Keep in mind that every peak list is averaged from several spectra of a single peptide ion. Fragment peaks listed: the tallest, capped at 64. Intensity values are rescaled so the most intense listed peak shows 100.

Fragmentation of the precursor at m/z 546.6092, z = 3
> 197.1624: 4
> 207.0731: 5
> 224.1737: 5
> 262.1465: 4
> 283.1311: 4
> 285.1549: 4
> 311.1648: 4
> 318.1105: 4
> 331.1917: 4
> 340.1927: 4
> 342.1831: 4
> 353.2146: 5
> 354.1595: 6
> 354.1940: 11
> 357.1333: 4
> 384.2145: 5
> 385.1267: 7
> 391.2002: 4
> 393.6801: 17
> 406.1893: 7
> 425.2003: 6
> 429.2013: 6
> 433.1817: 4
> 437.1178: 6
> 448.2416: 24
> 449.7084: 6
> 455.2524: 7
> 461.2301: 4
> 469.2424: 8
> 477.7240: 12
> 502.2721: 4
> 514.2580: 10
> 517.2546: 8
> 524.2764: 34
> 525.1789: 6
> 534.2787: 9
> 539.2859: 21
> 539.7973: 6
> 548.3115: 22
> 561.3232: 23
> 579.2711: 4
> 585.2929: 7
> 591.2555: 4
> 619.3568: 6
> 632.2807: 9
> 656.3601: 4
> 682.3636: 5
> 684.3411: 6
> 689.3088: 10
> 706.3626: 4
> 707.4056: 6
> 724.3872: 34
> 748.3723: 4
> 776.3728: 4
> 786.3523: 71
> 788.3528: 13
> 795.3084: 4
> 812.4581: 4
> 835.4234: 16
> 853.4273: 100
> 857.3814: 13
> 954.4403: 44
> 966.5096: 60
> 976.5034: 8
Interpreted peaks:
283.13	b_4-H2O
285.15	AAAA internal
331.19	y_3
384.21	y_4-H2O
385.13	PGDD internal
393.68	y_8++
425.20	b_6-H2O
429.20	y_9++
477.72	y_10++
514.26	b_7
517.25	y_5
585.29	b_8
632.28	y_6
689.31	y_7
748.37	y_17++
786.35	y_8
857.38	y_9
954.44	y_10
Leading candidate: AASAAAAAVPAPGDDASPK
Est. probability: 99%
Lower-ranked matches: none found
Mods: none
Elemental formula: C69H112N20O26
Monoisotopic mass: 1636.8057 Da
Intensity explained: 31%

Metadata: Derived from Zea mays. The peptide ions were fragmented by CID.